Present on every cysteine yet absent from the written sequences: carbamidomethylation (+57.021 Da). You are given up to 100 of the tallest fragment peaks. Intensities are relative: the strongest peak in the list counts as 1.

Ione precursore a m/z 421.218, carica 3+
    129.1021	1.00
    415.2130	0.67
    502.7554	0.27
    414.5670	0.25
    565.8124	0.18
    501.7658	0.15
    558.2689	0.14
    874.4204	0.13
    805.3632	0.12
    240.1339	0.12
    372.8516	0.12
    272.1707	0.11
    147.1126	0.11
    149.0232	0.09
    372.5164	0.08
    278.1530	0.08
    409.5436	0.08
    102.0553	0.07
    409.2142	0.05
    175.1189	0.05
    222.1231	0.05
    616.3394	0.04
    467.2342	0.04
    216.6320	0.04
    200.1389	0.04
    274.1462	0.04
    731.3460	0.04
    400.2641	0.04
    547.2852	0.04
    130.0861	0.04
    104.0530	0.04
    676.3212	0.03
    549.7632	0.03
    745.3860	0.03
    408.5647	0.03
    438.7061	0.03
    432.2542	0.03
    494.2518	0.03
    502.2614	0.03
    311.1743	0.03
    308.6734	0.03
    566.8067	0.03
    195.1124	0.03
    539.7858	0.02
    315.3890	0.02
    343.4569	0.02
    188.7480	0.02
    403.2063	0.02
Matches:
- EKAKEEDREK: 99%
Modifications: none
Molecular formula: C51H88N16O21
Protein: Calpastatin (CAST, P20810)
Position in protein: 460-469
Annotated peaks:
ion	m/z
y1-H2O	129.1021
precursor-H2O+++	415.2130
y8++	502.7554
b9++	558.2689
y6	805.3632
b2-H2O	240.1339
y1	147.1126
a1	102.0553
y7++	467.2342
y3++	216.6320
y4++	274.1462
y4	547.2852
y1-NH3	130.0861
y5	676.3212
b9-NH3++	549.7632
y3	432.2542
b3-H2O	311.1743
y9++	566.8067

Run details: The sample originates from Homo sapiens. Recorded for this sample: material: cell line; strain: OVCA433. The proteins underwent trypsin digestion. The fragmentation method was HCD.